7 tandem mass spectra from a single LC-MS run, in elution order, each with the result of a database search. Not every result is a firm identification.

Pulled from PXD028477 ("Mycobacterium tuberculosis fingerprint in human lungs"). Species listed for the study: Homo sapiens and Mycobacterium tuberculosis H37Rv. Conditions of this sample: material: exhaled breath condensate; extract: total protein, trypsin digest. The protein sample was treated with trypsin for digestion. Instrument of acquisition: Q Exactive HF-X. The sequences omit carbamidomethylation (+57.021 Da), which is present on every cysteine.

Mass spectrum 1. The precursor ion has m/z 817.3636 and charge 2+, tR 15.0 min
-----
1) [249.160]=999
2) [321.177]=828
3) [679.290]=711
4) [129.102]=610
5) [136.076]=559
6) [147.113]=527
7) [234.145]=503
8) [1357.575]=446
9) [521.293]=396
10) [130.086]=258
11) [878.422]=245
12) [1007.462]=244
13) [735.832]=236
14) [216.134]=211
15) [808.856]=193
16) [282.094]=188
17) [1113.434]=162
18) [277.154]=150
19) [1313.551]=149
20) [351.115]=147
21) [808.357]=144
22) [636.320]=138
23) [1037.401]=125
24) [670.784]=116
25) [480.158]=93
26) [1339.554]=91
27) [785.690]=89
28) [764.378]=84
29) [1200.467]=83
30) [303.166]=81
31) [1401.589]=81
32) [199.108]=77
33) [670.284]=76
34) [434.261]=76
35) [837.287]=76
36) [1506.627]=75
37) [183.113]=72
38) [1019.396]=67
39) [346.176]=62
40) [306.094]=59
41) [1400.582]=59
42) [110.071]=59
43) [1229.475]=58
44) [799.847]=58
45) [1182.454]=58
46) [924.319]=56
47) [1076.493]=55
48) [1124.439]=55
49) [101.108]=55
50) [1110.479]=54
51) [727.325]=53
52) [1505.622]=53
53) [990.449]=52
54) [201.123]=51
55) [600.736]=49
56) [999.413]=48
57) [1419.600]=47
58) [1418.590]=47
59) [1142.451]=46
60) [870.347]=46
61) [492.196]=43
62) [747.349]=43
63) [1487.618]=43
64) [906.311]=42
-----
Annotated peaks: y3+ (321.18); y1-H2O+ (129.10); imm(Y) (136.08); y1+ (147.11); y2+ (234.15); y1-NH3+ (130.09); b2+ (216.13); precursor-NH3++ (808.86); b12+ (1313.55); precursor-H2O++ (808.36); y6+ (636.32); b3+ (303.17); y13-NH3+ (1401.59); b2-NH3+ (199.11); y14+ iso1 (1506.63); b13+ (1400.58); a1+ (101.11); y14+ (1505.62); y13+ iso1 (1419.60); y13+ (1418.59); b14+ (1487.62)
Putative IDs:
1) KSSYMQDSAIDSSSK	50%
2) KSSYMQDSADISSSK	40%
The peaks leave doubt about the order of one residue pair.

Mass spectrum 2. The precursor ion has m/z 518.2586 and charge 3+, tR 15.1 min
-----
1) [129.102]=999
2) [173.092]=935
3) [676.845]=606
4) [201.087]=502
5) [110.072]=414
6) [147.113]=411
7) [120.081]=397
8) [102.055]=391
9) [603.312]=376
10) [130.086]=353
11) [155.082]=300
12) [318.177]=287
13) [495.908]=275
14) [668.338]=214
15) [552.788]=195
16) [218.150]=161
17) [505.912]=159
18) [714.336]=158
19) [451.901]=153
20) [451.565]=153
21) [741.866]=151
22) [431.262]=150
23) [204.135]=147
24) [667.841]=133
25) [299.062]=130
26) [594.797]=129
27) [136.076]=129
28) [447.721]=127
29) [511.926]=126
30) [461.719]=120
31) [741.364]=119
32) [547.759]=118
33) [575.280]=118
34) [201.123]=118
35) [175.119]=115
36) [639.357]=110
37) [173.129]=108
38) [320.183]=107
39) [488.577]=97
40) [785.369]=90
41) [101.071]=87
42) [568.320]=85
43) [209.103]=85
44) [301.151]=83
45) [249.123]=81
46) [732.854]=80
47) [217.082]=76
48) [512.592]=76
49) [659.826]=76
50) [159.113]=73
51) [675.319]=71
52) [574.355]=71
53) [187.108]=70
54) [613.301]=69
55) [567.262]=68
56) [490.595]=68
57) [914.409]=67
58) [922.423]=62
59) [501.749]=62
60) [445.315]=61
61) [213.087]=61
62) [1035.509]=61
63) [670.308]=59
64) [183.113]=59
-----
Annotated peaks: y1-H2O+ (129.10); a2+ (173.09); y12++ (676.85); b2+ (201.09); imm(H) (110.07); y1+ (147.11); imm(F) (120.08); imm(E) (102.06); y11++ (603.31); y1-NH3+ (130.09); y3+ (318.18); y12-NH3++ (668.34); y10++ (552.79); y12+++ iso1 (451.90); y12+++ (451.57); y13++ iso1 (741.87); y4+ (431.26); y2+ (204.14); y12-H2O++ (667.84); y11-NH3++ (594.80); y13++ (741.36); y6+ (639.36); y6++ (320.18); y5+ (568.32); internal AH (209.10); y3-NH3+ (301.15); internal FT (249.12); y13-NH3++ (732.85); b12++ (675.32); y2-NH3+ (187.11); b8+ (914.41)
Putative IDs:
1) AEFTGRHDAHLNGK	99%
Modifications: none
Residues the ladder does not order: G5-D8

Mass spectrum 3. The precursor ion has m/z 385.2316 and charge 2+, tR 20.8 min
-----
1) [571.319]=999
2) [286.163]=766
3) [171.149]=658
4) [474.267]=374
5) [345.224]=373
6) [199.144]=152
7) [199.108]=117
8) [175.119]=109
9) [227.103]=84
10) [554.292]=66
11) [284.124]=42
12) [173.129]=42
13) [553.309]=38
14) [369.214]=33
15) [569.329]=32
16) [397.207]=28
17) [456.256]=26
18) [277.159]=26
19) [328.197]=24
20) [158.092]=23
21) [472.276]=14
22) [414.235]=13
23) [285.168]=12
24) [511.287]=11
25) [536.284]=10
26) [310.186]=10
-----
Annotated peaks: y5+ (571.32); y5++ (286.16); a2+ (171.15); y4+ (474.27); y3+ (345.22); b2+ (199.14); internal PE-CO (199.11); y1+ (175.12); internal PE (227.10); y5-NH3+ (554.29); internal PEG (284.12); y5-H2O+ (553.31); internal PEGI (397.21); y4-H2O+ (456.26); y5-H2O++ (277.16); y3-NH3+ (328.20); y1-NH3+ (158.09)
Putative IDs:
1) VVPEGIR	75%

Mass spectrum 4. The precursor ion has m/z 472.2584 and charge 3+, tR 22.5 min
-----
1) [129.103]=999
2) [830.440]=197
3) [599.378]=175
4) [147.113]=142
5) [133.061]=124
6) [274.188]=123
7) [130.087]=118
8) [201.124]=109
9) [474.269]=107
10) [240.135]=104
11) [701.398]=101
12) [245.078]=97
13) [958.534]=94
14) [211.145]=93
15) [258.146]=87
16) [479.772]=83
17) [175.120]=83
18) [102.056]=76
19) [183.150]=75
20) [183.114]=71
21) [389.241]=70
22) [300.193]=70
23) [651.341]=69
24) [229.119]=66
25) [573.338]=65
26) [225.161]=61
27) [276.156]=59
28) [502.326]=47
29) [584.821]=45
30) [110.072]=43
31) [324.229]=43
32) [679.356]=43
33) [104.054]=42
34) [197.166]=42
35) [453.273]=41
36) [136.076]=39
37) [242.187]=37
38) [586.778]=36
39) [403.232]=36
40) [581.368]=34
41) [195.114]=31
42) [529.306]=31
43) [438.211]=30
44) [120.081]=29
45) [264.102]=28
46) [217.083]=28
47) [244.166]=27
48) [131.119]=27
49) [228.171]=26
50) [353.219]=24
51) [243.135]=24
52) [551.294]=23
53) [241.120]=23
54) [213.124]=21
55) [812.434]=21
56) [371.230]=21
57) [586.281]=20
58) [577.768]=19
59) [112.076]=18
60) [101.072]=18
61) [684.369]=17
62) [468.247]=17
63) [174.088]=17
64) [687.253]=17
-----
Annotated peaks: y7+ (830.44); y2+ (274.19); a2+ (201.12); y4+ (474.27); y6+ (701.40); y8+ (958.53); y8++ (479.77); y1+ (175.12); imm(E) (102.06); y11++ (651.34); b2+ (229.12); y5+ (573.34); y10-H2O++ (584.82); y3+ (403.23); y9++ (529.31); y7-H2O+ (812.43); imm(Q) (101.07); y6-NH3+ (684.37)
Putative IDs:
1) LDEVKEQVAEVR	99%
Modifications: none
Residues the ladder does not order: none

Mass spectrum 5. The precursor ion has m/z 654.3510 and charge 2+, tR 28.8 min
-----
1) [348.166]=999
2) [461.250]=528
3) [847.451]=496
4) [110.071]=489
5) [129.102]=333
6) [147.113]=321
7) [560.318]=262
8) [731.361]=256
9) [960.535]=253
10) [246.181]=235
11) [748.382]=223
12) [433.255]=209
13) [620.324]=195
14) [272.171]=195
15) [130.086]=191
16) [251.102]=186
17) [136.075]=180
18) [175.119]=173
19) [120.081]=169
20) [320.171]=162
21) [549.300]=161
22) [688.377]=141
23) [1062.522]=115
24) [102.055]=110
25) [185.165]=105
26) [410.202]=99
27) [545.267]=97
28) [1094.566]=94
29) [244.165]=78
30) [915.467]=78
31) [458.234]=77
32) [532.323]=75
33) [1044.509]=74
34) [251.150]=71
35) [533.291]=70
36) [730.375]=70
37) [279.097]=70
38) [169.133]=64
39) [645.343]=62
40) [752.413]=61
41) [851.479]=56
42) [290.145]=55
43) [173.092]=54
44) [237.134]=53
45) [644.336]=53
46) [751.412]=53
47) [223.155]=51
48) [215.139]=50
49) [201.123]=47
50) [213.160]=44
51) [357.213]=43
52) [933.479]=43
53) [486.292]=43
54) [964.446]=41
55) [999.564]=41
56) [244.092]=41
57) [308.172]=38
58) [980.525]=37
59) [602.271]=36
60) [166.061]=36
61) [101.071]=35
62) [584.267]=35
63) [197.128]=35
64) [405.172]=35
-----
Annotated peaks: y8-H2O+ (847.45); y1-H2O+ (129.10); y1+ (147.11); y2+ (246.18); y1-NH3+ (130.09); imm(F) (120.08); b10+ (1062.52); imm(E) (102.06); b9-H2O+ (915.47); b10-H2O+ (1044.51); precursor-H2O++ (645.34); y7+ (751.41); b2+ (215.14); y3-H2O+ (357.21); b9+ (933.48); b2-H2O+ (197.13)
Putative IDs:
1) ITVENFGATEVK	35%

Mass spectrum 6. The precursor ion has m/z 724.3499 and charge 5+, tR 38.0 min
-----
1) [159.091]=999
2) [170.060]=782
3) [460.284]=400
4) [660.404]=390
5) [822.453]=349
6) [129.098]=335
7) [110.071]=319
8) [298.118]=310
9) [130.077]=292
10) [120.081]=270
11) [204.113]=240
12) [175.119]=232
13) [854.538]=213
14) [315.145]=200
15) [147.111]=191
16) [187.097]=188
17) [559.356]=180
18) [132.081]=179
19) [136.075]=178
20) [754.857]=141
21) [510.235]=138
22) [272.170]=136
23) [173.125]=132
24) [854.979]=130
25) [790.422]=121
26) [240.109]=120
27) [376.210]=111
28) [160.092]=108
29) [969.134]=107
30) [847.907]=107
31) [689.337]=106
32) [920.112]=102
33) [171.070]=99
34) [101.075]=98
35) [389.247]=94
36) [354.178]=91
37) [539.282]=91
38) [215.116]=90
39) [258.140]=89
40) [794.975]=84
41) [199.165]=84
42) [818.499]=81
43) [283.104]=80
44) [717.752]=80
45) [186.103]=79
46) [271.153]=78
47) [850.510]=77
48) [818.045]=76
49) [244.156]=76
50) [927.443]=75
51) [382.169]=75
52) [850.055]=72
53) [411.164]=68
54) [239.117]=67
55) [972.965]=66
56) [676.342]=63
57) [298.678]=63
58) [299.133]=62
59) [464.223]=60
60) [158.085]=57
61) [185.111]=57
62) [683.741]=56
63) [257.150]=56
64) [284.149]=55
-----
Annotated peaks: imm(W) (159.09); imm(H) (110.07); imm(F) (120.08); y1+ (147.11); imm(Y) (136.08); imm(W) iso1 (160.09); y11++ (689.34); y4+ (539.28); y7+ (927.44); y5+ (676.34); y7++ (464.22)
Putative IDs:
1) LTVDKSRWQEGNVFSCSVM[+15.9949]HEALHNHYTQK	45%
2) LTVDKSRWQQGNVFSCSVM[+15.9949]HEALHNHYTQK via the M+1 peak	10%
3) LTVDKSRW[+15.9949]QEGNVFSCSVMHEALHNHYTQK	5%

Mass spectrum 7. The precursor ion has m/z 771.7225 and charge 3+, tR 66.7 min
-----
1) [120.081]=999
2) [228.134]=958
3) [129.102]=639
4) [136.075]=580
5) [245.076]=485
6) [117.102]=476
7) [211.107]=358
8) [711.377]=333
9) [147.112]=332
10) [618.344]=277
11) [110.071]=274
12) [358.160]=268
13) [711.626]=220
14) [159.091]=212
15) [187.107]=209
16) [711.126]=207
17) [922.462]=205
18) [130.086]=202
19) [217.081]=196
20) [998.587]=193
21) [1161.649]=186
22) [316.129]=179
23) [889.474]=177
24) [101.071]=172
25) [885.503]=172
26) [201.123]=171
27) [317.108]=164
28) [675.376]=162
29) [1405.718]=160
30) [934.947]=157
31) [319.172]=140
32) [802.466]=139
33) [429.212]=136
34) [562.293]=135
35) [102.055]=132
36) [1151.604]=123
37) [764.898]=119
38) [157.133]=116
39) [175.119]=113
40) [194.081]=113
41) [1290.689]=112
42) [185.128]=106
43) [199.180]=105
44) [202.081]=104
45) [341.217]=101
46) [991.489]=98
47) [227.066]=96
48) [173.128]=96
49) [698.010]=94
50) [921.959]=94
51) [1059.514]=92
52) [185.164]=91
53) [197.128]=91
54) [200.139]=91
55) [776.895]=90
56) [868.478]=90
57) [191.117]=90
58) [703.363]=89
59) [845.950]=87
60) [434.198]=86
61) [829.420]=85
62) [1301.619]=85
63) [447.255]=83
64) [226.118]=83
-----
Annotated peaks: imm(F) (120.08); y1-H2O+ (129.10); b2+ (245.08); y1+ (147.11); imm(H) (110.07); b3+ (358.16); imm(W) (159.09); y3-NH3++ (187.11); y15++ iso1 (922.46); y1-NH3+ (130.09); a2+ (217.08); imm(Q) (101.07); internal IWE (429.21); a1+ (102.06); internal LLN (341.22); b2-H2O+ (227.07); y15++ (921.96); y9+ (1059.51); y11+ (1301.62); y4+ (447.26)
Putative IDs:
1) EDLIWELLNQAQEHFGKDK	90%
Modifications: none
Residues the ladder does not order: E1-D2, W5-L8, N9-Q10, A11-F15, G16-D18